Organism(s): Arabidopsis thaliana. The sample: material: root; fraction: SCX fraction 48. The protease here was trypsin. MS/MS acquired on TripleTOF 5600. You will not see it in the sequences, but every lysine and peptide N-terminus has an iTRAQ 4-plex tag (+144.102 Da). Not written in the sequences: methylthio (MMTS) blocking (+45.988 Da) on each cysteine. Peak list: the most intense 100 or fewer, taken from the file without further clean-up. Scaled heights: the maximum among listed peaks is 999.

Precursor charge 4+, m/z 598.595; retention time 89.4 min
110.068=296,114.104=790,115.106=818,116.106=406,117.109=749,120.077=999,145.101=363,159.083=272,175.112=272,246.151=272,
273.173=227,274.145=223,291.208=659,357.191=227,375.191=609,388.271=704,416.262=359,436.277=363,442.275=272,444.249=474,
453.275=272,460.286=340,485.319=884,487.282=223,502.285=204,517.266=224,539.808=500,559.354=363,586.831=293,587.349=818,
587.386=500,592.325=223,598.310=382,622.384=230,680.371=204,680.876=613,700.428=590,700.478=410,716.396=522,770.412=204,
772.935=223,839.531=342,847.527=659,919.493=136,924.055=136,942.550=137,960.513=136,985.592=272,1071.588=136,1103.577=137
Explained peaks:
388.271,y2
485.319,y3
436.277,y6++
586.831,y8++
680.876,y10++
716.396,y11++
772.935,y12++
375.191,b2
587.349,b4
700.428,b5
357.191,b2-H2O
460.286,a3
559.354,a4
114.104,reporter
115.106,reporter
116.106,reporter
117.109,reporter
Peptide call: ETLVLFIASTWDGGKPPK
Confidence in the match: 0.99
Chemical formula: C104[13C]9H179N24[15N]3O29
Calculated monoisotopic mass: 2390.3575 Da
Matched intensity: 47%
Measured neutral mass: 2390.351 Da
Order not shown by the fragments: E1-T2, L3-V4, S9-T10, W11-D12, G13-K15, P17-K18